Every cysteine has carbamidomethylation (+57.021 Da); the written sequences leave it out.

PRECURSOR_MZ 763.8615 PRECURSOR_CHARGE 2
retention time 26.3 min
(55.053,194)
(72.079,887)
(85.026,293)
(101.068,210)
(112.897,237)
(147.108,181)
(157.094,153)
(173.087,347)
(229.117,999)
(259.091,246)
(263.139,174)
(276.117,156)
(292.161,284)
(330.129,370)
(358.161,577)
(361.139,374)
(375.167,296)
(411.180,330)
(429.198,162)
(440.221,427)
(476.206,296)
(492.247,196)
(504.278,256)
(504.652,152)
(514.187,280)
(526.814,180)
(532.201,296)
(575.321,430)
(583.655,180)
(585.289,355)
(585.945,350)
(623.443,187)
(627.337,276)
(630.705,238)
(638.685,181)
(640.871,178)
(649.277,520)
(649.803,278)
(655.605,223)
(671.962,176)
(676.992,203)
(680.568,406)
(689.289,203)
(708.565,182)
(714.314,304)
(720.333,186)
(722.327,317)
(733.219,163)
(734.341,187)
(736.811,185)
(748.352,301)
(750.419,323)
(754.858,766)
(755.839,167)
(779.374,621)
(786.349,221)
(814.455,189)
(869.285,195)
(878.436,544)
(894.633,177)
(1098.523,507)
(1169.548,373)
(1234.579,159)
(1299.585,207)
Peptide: VEEAGYVGM[Oxidation]AQQTK (99%)
Modified residues: oxidation on M9 | Formula: C64H103N17O24S | Theoretical neutral mass: 1525.7083 Da | Intensity explained: 48% | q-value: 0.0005 | Organism: Haloferax mediterranei | Observed mass: 1525.708 Da | Stretches of unproven order: G5-Y6, G8-M9, Q11-K14
Fragment ions: 72.079 imm V, 229.117 b2, 259.091 internal EE, 263.139 internal YV, 330.129 internal EEA, 358.161 b3, 375.167 internal VGM[Oxidation]A, 411.180 b4-H2O, 429.198 b4, 504.278 y4, 575.321 y5, 585.289 y11(2+), 649.277 b6, 649.803 y12(2+), 714.314 y13(2+), 748.352 b7, 754.858 precursor-H2O(2+), 779.374 y7, 878.436 y8, 1098.523 y10, 1169.548 y11

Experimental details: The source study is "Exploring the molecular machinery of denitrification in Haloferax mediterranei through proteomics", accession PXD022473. Biological source: Haloferax mediterranei ATCC 33500. Sample conditions: strain: R-4 (ATCC 33500); material: membrane fraction (detergent micelles); genotype: wild type; treatment: anaerobic with 50 mM nitrate (denitrifying); time: 6 days anaerobic incubation; medium: 20% salt water with 0.5% yeast extract; extract: Triton X-100 solubilised membrane proteins; method: reversed-phase peptide LC, positive ESI QTOF, Auto MS/MS. Proteins were subjected to digestion with trypsin. Frag. method: CID.